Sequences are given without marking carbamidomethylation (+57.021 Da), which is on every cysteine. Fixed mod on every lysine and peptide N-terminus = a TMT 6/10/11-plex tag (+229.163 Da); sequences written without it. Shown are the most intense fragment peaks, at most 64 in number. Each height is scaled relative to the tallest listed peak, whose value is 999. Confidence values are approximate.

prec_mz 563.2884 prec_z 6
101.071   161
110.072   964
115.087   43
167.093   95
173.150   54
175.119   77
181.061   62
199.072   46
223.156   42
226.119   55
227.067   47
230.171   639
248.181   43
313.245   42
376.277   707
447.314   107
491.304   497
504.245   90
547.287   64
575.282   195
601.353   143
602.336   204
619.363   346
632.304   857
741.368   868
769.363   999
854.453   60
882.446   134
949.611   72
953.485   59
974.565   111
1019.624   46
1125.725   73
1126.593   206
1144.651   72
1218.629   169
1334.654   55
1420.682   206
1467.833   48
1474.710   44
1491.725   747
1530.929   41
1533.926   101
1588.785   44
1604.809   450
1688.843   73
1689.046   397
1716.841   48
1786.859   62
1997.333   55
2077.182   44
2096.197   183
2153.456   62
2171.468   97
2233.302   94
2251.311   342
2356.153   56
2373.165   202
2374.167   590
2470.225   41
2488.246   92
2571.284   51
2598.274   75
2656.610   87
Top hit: CGGAGHIASDCKFQRPGDPQSAQDK
ID confidence: almost certain, 99%
Runners-up: n/a
Precursor error: +0.1 ppm
Cleavages seen: 12 of 24
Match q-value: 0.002
Protein: Splicing factor 1 (SF1, Q15637)
Protein positions: 282-306
Organism: Homo sapiens
Order not shown by the fragments: C1-G3, S9-D18, S21-A22
Interpreted peaks:
376.277  y1
491.304  y2
619.363  y3
504.245  b3
575.282  b4
632.304  b5
769.363  b6
882.446  b7
953.485  b8
2373.165  b18
2470.225  b19
2598.274  b20
601.353  y3-H2O
602.336  y3-NH3
2356.153  b18-NH3
1334.654  b21-NH3^2
547.287  a4
741.368  a6
854.453  a7
226.119  internal PQ
101.071  imm(Q)
110.072  imm(H)
230.171  tag ion

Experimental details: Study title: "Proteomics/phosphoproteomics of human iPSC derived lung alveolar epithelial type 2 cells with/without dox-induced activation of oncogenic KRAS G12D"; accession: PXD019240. The sample comes from Homo sapiens. Proteins were subjected to digestion with trypsin. Data were collected on Q Exactive HF-X. Peaks come from MaxQuant's processed lists, in which most multiply charged fragments are given as 1+.